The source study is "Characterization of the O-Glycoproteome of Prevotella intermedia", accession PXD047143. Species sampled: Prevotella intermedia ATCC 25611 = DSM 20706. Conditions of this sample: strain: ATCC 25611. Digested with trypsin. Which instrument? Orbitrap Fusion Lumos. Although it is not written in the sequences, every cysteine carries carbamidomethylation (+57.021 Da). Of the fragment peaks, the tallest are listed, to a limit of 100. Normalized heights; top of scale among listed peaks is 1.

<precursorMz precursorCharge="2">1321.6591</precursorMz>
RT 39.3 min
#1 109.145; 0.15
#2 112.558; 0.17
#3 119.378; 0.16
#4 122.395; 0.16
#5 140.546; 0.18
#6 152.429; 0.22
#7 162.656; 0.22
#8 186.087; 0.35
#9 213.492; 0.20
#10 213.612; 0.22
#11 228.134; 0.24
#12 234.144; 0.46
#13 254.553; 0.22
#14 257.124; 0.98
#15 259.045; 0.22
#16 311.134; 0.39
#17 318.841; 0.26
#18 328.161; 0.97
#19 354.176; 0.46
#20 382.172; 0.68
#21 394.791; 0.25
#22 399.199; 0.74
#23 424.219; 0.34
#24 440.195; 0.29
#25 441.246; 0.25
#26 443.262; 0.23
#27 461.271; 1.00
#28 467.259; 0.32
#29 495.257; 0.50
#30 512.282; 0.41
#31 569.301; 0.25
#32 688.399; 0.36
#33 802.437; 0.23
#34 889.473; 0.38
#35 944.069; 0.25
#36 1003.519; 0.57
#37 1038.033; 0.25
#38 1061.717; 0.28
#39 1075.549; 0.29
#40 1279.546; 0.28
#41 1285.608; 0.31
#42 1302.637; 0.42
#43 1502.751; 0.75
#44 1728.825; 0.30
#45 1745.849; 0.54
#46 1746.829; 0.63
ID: ANAAALQGSLDQSLNNANSNNINISK - high
PTMs: none | Molecular formula: C107H180N36O42 | Matched intensity: 62% | Bonds covered: 14 of 25 | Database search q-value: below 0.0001 | Order not fixed by the main ion series: A1-N2, Q7-L10, D11-Q12, S13-L14, N15-A17, N21-I22, N23-I24, S25-K26
Labelled peaks: {"461.271": "y4", "257.124": "b3", "328.161": "b4", "1502.751": "y14", "399.199": "b5", "382.172": "b5-NH3", "1003.519": "y9", "1745.849": "y16", "495.257": "b6-NH3", "234.144": "y2", "1302.637": "y12", "512.282": "b6", "311.134": "b4-NH3", "889.473": "y8", "688.399": "y6", "186.087": "b2", "1285.608": "y12-NH3", "1728.825": "y16-NH3", "228.134": "int(LN)", "802.437": "y7", "443.262": "y4-H2O"}